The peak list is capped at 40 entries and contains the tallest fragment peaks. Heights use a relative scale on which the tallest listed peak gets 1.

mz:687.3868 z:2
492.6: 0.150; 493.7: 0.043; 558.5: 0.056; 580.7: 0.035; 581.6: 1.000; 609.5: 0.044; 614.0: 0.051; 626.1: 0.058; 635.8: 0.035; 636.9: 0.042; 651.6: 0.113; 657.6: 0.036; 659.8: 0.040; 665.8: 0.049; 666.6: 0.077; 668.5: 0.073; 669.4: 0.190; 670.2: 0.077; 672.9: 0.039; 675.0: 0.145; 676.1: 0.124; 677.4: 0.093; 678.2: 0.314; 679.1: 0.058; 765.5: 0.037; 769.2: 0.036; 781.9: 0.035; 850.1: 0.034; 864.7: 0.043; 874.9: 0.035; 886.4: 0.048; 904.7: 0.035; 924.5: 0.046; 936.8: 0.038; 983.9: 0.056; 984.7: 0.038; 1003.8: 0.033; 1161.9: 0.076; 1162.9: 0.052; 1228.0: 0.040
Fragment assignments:
- y10(2+), 581.6
- parent-H2O(2+), 678.2
- b5-H2O, 492.6
- y5, 666.6
- y10, 1161.9
- y10 M+1, 1162.9
- b6, 609.5
- b5-H2O M+1, 493.7
- y7, 864.7
- b11, 1228.0
- b9, 936.8
- y6, 765.5
Leading candidate: VLPAEVVDLYQK - 99%
Elemental formula: C64H104N14O19
Monoisotopic mass: 1372.7602 Da
Matched intensity: 53%
Backbone bonds with an ion: 6 of 11
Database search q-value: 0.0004
Species: Selaginella moellendorffii
Order taken from the database: V1-L2, P3-E5, D8-L9, Y10-Q11

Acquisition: Species of origin: Selaginella moellendorffii. Sample conditions: run type: fraction series; material: green tissue; extract: native protein extract, size exclusion chromatography; fraction: SEC fraction 03. Digestion: trypsin. The data come from Orbitrap Fusion Lumos. Fragment tolerance: 0.5 m/z.